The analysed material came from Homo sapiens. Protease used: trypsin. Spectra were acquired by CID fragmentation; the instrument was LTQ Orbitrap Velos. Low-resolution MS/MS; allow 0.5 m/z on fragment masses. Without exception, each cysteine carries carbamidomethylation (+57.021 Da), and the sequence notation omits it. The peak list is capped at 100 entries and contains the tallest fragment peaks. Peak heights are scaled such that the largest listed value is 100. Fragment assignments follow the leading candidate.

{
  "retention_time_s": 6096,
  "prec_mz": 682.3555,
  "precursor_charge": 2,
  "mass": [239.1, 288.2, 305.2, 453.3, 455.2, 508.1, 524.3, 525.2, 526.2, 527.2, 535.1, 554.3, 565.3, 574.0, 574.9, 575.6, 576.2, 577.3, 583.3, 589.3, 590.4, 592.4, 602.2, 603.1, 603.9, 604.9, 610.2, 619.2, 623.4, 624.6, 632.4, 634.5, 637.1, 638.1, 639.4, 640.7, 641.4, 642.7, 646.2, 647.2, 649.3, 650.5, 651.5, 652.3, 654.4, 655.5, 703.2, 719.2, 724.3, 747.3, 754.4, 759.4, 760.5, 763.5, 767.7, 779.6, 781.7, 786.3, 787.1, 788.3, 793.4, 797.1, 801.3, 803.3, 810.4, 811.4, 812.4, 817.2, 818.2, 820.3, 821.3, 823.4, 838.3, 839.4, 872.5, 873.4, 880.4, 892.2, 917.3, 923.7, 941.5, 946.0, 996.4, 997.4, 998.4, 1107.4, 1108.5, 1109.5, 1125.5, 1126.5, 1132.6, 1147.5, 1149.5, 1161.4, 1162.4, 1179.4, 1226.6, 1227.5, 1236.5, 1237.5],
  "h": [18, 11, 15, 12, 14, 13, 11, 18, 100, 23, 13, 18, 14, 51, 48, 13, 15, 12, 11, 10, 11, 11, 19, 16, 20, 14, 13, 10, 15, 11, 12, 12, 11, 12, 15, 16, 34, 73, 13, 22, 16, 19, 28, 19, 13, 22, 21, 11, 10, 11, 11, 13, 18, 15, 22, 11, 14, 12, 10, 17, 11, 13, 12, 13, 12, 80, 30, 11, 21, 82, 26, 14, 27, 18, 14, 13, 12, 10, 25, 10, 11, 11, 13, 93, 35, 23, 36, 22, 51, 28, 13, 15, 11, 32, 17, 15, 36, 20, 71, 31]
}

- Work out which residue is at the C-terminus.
  R = arginine.

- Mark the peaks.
  m/z 526.2: y4
m/z 641.4: y5 +D
m/z 754.4: y6 +L
m/z 811.4: y7 +G
m/z 997.4: y8 +W
m/z 1125.5: y9 +Q
m/z 1226.6: y10 +T
m/z 239.1: b2 +HT
m/z 610.2: b5 +QWG
m/z 838.3: b7 +LD
m/z 1179.4: b10 +LLD
m/z 793.4: y7-H2O
m/z 1108.5: y9-NH3
m/z 535.1: b4-H2O
m/z 820.3: b7-H2O
m/z 525.2: a4
m/z 527.2: y4 iso1
m/z 812.4: y7 iso1
m/z 839.4: b7 iso1
m/z 998.4: y8 iso1
m/z 1109.5: y9-NH3 iso1
m/z 1126.5: y9 iso1
m/z 1227.5: y10 iso1

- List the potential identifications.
  HTQWGLDLLDR[+10.0083] [99%]

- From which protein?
  Cdc42-interacting protein 4 (TRIP10, Q15642), residues 17 to 27.

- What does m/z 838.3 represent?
  For m/z 838.3, the assignment is b7: the first 7 residues (HTQWGLD), charge 1+.

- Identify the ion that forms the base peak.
  The peak at m/z 526.2 comes from y4, that is, the last 4 residues (LLDR), charge 1+.